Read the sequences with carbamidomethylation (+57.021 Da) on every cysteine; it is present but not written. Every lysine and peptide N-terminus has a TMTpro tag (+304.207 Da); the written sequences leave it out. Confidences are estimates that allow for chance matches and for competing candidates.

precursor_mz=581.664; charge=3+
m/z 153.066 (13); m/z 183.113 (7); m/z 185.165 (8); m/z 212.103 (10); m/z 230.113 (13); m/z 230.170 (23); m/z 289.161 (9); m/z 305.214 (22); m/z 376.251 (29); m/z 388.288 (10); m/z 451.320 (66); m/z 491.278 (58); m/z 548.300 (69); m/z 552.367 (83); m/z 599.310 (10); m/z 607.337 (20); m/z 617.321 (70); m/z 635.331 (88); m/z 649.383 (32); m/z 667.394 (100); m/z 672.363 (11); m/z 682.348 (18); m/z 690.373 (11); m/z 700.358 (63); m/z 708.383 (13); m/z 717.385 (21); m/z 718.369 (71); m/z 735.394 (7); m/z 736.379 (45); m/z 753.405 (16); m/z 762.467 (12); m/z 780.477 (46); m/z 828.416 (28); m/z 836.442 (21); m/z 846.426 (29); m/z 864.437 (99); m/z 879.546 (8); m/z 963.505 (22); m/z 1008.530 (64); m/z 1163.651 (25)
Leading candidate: ADGSTQVIDTK (prob. 99%)
Molecular formula: C62[13C]14H129N15[15N]4O26; Calculated mass: 1741.9707 Da; Cleavages seen: 10 of 10; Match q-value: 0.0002; Protein: Dihydrolipoyl dehydrogenase, mitochondrial (Dld, O08749); Residues: 167-177; Organism: Mus musculus; Measured neutral mass: 1741.970 Da; Stretches of unproven order: none
Fragment annotation: 212.103 is internal-TQ-H2O | 230.113 is internal-TQ | 305.214 is cleaved tag | 376.251 is b1 | 451.320 is y1 | 491.278 is b2 | 548.300 is b3 | 552.367 is y2 | 607.337 is a4 | 617.321 is b4-H2O | 635.331 is b4 | 649.383 is y3-H2O | 667.394 is y3 | 708.383 is a5 | 718.369 is b5-H2O | 736.379 is b5 | 762.467 is y4-H2O | 780.477 is y4 | 836.442 is a6 | 846.426 is b6-H2O | 864.437 is b6 | 879.546 is y5 | 963.505 is b7

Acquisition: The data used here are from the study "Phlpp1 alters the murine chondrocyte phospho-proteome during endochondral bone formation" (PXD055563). Species sampled: Mus musculus. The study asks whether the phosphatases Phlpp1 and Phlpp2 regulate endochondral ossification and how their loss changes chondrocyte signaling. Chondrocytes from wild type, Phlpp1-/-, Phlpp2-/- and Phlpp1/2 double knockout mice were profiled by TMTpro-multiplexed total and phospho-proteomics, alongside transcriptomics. The sample: material: chondrocytes; extract: total protein (unenriched); fraction: 10. The peptides come from proteins digested with trypsin. Spectrometer: Orbitrap Fusion Lumos.